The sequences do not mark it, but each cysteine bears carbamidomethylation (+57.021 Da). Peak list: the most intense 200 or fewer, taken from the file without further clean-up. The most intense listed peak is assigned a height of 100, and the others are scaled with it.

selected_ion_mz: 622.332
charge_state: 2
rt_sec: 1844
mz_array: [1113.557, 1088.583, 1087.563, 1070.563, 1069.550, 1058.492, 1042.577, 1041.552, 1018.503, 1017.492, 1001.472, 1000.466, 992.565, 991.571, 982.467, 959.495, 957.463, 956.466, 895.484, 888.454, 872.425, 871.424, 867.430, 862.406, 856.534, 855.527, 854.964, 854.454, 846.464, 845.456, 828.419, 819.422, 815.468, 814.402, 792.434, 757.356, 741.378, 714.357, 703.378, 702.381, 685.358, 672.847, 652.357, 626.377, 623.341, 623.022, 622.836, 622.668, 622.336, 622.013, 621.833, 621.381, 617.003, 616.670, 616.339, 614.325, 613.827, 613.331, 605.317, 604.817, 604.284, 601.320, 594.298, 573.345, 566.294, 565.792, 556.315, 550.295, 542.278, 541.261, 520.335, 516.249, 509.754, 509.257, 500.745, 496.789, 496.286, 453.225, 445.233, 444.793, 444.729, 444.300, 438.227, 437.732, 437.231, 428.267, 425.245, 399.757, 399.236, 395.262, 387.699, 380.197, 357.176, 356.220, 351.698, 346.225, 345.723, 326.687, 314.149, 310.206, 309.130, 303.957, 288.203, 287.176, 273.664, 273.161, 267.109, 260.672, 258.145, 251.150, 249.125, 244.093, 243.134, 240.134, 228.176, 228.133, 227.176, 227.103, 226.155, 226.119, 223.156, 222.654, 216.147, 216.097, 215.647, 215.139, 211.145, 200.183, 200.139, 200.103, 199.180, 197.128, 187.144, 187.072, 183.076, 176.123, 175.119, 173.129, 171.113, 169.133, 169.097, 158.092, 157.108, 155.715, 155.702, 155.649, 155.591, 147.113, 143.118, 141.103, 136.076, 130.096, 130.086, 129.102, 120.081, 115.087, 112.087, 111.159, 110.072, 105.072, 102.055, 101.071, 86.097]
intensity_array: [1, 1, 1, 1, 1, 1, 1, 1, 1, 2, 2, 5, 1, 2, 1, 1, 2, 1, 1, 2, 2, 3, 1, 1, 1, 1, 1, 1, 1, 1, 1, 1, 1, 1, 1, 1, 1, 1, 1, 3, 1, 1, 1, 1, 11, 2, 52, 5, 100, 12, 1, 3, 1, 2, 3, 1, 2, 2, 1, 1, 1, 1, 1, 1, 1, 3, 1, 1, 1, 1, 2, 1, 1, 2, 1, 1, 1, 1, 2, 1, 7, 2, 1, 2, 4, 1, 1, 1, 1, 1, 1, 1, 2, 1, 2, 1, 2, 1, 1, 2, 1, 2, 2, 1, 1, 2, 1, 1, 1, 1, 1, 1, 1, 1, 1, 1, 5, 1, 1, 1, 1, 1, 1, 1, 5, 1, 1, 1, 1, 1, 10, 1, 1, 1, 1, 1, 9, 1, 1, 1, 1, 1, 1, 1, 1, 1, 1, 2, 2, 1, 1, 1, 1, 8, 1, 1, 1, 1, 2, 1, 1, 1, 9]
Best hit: LLEGEEERLR
Estimated confidence: 0.90
Lower-ranked matches: none found
Modified residues: none | Chemical formula: C52H90N16O19 | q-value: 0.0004 | Protein match: Prelamin-A/C (Lmna, P48678) | Protein's organism: Mus musculus | Precursor neutral mass: 1242.649 Da
Peak assignments: 175.119 y1 | 288.203 y2 | 444.300 y3 | 573.345 y4 | 702.381 y5 | 351.698 y5(2+) | 888.454 y7 | 444.729 y7(2+) | 1017.492 y8 | 509.257 y8(2+) | 565.792 y9(2+) | 227.176 b2 | 356.220 b3 | 542.278 b5 | 956.466 b8 | 1069.550 b9 | 157.108 y1-H2O | 158.092 y1-NH3 | 556.315 y4-NH3 | 685.358 y5-NH3 | 814.402 y6-NH3 | 871.424 y7-NH3 | 1000.466 y8-NH3 | 500.745 y8-NH3(2+) | 1113.557 y9-NH3 | 199.180 a2 | 1041.552 a9 | 613.331 prec-H2O(2+) | 613.827 prec-NH3(2+) | 622.336 prec(2+) | 187.072 internal EG | 215.139 internal LE-CO | 243.134 internal LE | 399.236 internal ERL | 86.097 imm L/I | 102.055 imm E | 112.087 imm R-NH3 | 176.123 y1 isotope | 200.183 a2 isotope | 445.233 y7(2+) isotope | 509.754 y8(2+) isotope | 566.294 y9(2+) isotope | 614.325 prec-NH3(2+) isotope | 622.836 prec(2+) isotope | 623.341 prec(2+) 2nd isotope | 872.425 y7-NH3 isotope | 1001.472 y8-NH3 isotope | 1018.503 y8 isotope | 1070.563 b9 isotope

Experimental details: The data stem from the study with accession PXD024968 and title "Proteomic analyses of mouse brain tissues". The analysed material came from Mus musculus. Proteins were proteolysed with trypsin. Instrument and fragmentation method: Q Exactive HF, HCD.